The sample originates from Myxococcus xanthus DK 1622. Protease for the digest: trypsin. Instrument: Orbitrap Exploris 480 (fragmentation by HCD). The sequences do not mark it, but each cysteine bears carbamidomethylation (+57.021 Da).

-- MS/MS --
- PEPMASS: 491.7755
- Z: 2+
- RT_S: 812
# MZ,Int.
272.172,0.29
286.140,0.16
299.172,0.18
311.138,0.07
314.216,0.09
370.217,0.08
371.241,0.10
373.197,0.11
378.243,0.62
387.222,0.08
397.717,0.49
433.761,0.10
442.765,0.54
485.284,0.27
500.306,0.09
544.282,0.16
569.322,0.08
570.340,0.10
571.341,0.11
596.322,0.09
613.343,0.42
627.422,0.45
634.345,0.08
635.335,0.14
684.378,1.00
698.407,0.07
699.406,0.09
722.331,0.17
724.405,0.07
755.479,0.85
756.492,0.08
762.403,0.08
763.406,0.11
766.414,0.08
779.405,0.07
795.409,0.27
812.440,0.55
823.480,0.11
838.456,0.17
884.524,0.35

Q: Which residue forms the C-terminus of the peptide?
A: Proline [P].

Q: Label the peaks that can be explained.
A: y2+ = 272.172, b3+ = 299.172, y3+ = 371.241, y4+ = 485.284, y5-NH3+ = 596.322, y5+ = 613.343, y6+ = 684.378, y7-NH3+ = 795.409, y7+ = 812.440

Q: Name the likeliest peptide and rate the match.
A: GLQAQNVRP
Certainty: 0.99

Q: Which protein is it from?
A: Cold-shock protein, CspA family (MXAN_3345, Q1D730), residues 58 to 66.

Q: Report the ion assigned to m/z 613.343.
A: That peak, m/z 613.343, is y5+: the last 5 residues (QNVRP), charge 1+.